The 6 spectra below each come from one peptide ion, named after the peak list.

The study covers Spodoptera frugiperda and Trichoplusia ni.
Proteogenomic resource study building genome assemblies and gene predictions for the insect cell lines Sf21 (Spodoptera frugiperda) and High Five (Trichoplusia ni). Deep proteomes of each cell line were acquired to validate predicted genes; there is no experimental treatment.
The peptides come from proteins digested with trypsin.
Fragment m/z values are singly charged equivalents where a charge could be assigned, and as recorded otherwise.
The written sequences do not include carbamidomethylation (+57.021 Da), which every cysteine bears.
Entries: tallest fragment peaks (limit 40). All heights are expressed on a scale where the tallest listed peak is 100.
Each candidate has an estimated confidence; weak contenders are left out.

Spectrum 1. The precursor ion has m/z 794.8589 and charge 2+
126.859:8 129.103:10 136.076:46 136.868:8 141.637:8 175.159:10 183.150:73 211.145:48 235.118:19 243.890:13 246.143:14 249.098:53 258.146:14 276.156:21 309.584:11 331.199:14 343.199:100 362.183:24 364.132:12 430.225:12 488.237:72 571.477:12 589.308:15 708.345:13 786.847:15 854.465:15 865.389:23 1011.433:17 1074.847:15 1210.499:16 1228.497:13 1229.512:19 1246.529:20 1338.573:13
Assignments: y2+ 246.143, y3+ 343.199, y4+ 430.225, b2+ 235.118, b7+ 865.389, b10+ 1246.529, b10-H2O+ 1228.497, Imm-Y 136.076
Sequence: HPWDDITYMSPLN
Confidence: 90%

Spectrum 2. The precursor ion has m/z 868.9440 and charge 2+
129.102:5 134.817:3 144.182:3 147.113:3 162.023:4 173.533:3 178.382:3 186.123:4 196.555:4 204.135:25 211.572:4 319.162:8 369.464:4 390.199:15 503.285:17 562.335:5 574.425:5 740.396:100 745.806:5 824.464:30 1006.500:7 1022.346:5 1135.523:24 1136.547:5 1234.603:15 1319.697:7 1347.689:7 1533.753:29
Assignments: y1+ 147.113, y2+ 204.135, y3+ 319.162, y4+ 390.199, y5+ 503.285, b9+ 1006.500, b10+ 1135.523, b11+ 1234.603, b12+ 1347.689, b14+ 1533.753, y1-H2O+ 129.102, y2-H2O+ 186.123, a12+ 1319.697
Sequence: TSAIRSFQDEVLADGK
Confidence: 90%

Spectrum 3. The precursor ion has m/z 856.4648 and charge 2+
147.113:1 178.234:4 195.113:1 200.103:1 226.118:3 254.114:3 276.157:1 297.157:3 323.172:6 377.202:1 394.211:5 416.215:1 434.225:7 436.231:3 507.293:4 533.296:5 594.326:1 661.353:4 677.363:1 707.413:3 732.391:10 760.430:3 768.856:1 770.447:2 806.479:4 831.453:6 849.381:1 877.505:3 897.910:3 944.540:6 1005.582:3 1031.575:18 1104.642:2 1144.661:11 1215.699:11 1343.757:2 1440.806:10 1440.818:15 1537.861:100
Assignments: y1+ 147.113, y2+ 276.157, y3+ 377.202, y4+ 434.225, y5+ 533.296, y6+ 661.353, y7+ 732.391, y8+ 831.453, y9+ 944.540, y10+ 1031.575, y11+ 1144.661, y12+ 1215.699, y13+ 1343.757, y14+ 1440.806, y15+ 1537.861, y4-H2O+ 416.215, y15-H2O++ 760.430, b3-H2O+ 254.114, PP internal 195.113, QA internal 200.103, PQ internal 226.118, PQA internal 297.157, PPQ internal 323.172, PPQA internal 394.211, PPQAL internal 507.293, PPQALS internal 594.326
Sequence: SSPPQALSLVAQVGTEK
Confidence: 99%

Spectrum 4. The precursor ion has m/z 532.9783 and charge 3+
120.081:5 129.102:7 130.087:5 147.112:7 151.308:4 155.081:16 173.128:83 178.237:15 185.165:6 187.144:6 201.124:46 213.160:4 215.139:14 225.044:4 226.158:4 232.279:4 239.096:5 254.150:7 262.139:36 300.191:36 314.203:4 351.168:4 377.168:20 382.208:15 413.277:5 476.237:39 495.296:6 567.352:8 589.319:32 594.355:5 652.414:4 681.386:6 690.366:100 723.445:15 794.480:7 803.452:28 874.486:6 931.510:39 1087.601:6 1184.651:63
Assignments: y1+ 147.112, y2+ 262.139, y3+ 377.168, y4+ 476.237, y5+ 589.319, y6+ 690.366, y7+ 803.452, y8+ 874.486, y9+ 931.510, y11+ 1087.601, y12+ 1184.651, b2+ 201.124, b3+ 300.191, b4+ 413.277, b6+ 567.352, b8+ 723.445, b9+ 794.480, y1-H2O+ 129.102, y1-NH3+ 130.087, a2+ 173.128, PG internal 155.081, IV-CO internal 185.165, IT-CO internal 187.144, IV internal 213.160, IT internal 215.139, PGV internal 254.150, PGVGA internal 382.208, PGVGAI internal 495.296
Sequence: SIVLPGVGAITIVDDK
Confidence: 99%

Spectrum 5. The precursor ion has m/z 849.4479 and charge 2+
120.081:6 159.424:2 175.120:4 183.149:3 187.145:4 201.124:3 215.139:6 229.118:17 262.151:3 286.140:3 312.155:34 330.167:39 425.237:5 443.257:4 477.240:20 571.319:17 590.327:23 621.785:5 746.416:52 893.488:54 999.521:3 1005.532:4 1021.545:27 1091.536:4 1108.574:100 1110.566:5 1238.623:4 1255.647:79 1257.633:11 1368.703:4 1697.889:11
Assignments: y1+ 175.120, y9+ 1108.574, y10+ 1255.647, b2+ 201.124, b3+ 330.167, b4+ 443.257, b5+ 590.327, y9-NH3+ 1091.536, y10-NH3+ 1238.623, b3-H2O+ 312.155, b4-H2O+ 425.237, parent+ 1697.889, Imm-F 120.081
Sequence: SLELFKNFTAKDER
Confidence: 90%
Likely also present: LNTLFSQFGVITNSR (2+), giving y2+ 262.151, y4+ 477.240, y7+ 746.416, y8+ 893.488, y9+ 1021.545

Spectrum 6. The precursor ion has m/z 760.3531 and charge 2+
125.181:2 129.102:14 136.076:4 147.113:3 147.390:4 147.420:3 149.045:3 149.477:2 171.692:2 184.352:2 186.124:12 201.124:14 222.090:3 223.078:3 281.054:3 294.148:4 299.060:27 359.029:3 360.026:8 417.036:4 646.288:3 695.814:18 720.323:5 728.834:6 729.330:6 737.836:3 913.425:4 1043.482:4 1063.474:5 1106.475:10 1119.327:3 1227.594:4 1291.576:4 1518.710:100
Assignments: y1+ 147.113, y2+ 294.148, y8+ 1106.475, y10+ 1291.576, y10++ 646.288, b9+ 1063.474, y1-H2O+ 129.102, y7-CH4SO+ 913.425, a2+ 201.124, Imm-Y 136.076
Sequence: DIGKEELDYYM[+15.9949]K
Confidence: 90%